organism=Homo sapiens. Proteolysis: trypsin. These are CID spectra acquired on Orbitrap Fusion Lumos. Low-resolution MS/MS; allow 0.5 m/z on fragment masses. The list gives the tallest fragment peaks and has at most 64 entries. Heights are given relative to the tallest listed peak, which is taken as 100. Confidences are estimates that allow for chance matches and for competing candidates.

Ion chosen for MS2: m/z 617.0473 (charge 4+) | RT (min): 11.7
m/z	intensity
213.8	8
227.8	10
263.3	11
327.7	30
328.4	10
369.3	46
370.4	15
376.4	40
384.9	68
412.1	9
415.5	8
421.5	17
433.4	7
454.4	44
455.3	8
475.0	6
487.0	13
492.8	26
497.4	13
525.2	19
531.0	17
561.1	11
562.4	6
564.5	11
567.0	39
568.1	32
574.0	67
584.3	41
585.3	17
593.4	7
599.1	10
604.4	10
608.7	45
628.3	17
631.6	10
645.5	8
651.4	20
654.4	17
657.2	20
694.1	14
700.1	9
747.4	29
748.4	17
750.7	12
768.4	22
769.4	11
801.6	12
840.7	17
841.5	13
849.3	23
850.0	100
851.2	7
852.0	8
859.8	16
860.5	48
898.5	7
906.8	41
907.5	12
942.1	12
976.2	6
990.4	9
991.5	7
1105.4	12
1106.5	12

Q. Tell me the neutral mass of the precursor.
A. Taking the proton mass 1.00728 off the m/z and then multiplying by 4 gives 2464.160 Da.

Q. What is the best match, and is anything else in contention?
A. [+229.1629]-SHAENPTASHVDNEYSQPPR
Match probability: 0.99

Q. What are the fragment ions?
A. 227.8: b2²⁺, 263.3: b3²⁺, 327.7: b4²⁺, 369.3: y3, 370.4: y3 isotope, 384.9: b5²⁺, 433.4: b6²⁺, 454.4: b2 or b11³⁺, 497.4: y4, 567.0: y15³⁺, 574.0: b14³⁺, 584.3: y5, 585.3: y5 isotope, 628.3: b15³⁺, 631.6: b10²⁺, 654.4: b4, 747.4: y6, 748.4: y6 isotope, 750.7: y13²⁺, 768.4: b5, 769.4: b5 isotope, 849.3: y15²⁺, 906.8: y16²⁺, 976.2: b16-H2O²⁺, 990.4: y8, 991.5: y8 isotope, 1105.4: y9